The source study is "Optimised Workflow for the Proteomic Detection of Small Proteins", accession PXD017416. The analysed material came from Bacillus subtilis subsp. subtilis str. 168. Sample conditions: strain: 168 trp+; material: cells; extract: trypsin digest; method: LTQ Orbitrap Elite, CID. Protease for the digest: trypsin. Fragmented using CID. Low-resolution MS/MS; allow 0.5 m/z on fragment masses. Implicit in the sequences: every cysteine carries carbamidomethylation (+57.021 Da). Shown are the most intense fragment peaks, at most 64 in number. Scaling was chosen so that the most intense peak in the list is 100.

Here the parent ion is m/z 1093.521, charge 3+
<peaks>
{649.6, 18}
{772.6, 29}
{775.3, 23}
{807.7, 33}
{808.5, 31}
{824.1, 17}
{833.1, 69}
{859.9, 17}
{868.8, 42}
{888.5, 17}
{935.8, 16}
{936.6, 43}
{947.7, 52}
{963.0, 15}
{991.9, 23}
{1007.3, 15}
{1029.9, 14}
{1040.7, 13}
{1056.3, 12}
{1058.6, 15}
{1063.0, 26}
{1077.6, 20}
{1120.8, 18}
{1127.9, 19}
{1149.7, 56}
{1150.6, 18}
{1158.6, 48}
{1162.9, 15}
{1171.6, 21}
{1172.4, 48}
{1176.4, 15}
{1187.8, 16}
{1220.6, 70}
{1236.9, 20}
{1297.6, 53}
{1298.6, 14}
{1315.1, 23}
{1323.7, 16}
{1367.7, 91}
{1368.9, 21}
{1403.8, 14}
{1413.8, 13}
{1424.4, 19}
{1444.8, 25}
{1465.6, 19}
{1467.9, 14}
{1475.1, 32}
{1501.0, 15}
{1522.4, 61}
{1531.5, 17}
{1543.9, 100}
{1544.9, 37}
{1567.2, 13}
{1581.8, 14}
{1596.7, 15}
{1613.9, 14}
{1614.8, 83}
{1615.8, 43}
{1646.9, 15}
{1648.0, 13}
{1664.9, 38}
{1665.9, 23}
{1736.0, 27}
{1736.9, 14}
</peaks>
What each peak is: b13²⁺ (649.6) | b15²⁺ (772.6) | b16²⁺ or y7 (807.7) | y15-H2O²⁺ (824.1) | y15²⁺ (833.1) | y16²⁺ (868.8) | y8 (936.6) | b19-H2O²⁺ (947.7) | y18²⁺ (991.9) | b11 (1077.6) | y10 (1149.7) | y10 isotope (1150.6) | b23²⁺ (1172.4) | y11 (1220.6) | b24²⁺ (1236.9) | b13 (1297.6) | b13 isotope (1298.6) | y24²⁺ (1323.7) | y12 (1367.7) | y12 isotope (1368.9) | y25²⁺ (1403.8) | b27²⁺ (1424.4) | b14 (1444.8) | b28²⁺ (1475.1) | b29-H2O²⁺ (1522.4) | b29²⁺ (1531.5) | b15 (1543.9) | b15 isotope (1544.9) | b16 (1614.8) | b16 isotope (1615.8) | y15 (1664.9) | y15 isotope (1665.9) | y16 (1736.0) | y16 isotope (1736.9)
Top candidate: AVTGGSCPFEAGYFVAPTVFANVEDEMTIAK (prob. 0.90)
Elemental formula: C147H220N34O47S2
Calculated monoisotopic mass: 3277.5312 Da
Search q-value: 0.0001
From protein: Putative aldehyde dehydrogenase DhaS (dhaS, O34660)
Residues: 365-395
Species: Bacillus subtilis